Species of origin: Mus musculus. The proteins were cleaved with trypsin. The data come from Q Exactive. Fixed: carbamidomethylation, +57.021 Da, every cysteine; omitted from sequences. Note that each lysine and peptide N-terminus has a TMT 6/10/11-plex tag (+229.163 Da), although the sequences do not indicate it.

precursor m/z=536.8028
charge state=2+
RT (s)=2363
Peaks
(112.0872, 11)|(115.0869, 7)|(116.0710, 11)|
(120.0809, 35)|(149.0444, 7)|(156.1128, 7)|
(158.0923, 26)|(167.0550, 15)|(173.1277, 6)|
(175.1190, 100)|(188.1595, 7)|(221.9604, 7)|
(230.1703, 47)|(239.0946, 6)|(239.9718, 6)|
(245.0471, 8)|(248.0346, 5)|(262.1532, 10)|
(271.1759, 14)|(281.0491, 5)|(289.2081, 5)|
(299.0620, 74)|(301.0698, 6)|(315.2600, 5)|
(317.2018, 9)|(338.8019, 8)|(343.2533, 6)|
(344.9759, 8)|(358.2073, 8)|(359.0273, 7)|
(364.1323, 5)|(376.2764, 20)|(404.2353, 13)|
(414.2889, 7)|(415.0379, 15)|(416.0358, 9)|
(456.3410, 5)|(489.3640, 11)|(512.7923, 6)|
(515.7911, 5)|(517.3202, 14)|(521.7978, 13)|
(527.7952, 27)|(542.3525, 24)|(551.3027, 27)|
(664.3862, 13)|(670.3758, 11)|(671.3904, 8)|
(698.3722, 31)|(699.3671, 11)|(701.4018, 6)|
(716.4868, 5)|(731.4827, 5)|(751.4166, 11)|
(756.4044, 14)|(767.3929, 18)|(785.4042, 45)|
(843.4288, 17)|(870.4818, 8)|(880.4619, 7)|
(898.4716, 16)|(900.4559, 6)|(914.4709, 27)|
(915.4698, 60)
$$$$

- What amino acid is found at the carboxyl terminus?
  The residue is arginine (R).

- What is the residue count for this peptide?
  7 residues long.

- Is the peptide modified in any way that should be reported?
  The answer is no.

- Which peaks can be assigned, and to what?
  y1 +R (175.1190) | y6 (756.4044) | b1 +S (317.2018) | b2 +S (404.2353) | b3 +F (551.3027) | b4 +F (698.3722) | b5 +S (785.4042) | y1-NH3 (158.0923) | y2-NH3 (271.1759) | y3-NH3 (358.2073) | b5-H2O (767.3929) | a1 (289.2081) | a4 (670.3758) | precursor-H2O^2+ (527.7952) | immonium R-NH3 (112.0872) | immonium F (120.0809) | intact tag (230.1703)

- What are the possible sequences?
  SSFFSLR
Posterior probability: 95%

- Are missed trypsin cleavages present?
  Zero.